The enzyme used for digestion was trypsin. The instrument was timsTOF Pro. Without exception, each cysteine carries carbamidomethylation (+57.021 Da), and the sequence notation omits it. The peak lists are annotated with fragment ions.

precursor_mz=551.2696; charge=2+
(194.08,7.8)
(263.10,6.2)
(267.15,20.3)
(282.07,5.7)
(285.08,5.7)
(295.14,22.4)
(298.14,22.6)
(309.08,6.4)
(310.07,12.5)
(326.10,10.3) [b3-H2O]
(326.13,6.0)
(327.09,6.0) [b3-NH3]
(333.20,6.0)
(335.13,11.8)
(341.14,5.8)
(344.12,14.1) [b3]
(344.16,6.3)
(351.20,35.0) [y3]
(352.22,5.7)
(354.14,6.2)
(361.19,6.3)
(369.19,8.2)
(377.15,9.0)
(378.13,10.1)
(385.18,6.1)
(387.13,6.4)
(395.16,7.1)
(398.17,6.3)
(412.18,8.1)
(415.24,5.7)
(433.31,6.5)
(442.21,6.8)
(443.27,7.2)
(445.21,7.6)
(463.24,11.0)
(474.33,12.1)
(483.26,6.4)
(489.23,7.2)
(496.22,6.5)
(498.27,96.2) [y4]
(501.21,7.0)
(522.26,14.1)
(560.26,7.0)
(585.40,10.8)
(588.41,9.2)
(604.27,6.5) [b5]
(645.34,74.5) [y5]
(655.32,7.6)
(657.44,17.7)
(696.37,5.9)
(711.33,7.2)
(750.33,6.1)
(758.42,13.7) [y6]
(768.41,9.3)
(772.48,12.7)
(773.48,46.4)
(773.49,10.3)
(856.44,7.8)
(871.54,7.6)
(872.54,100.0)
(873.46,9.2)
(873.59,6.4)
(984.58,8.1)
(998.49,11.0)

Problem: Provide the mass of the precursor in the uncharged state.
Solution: Using (m/z − 1.00728) × 2, the mass is 1100.525 Da.

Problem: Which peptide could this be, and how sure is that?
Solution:
1. NDNIFFFGK 98%

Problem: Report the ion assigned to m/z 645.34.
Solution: m/z 645.34 corresponds to y5, i.e. the last 5 residues (FFFGK), charge 1+.

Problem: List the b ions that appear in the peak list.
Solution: b3 and b5.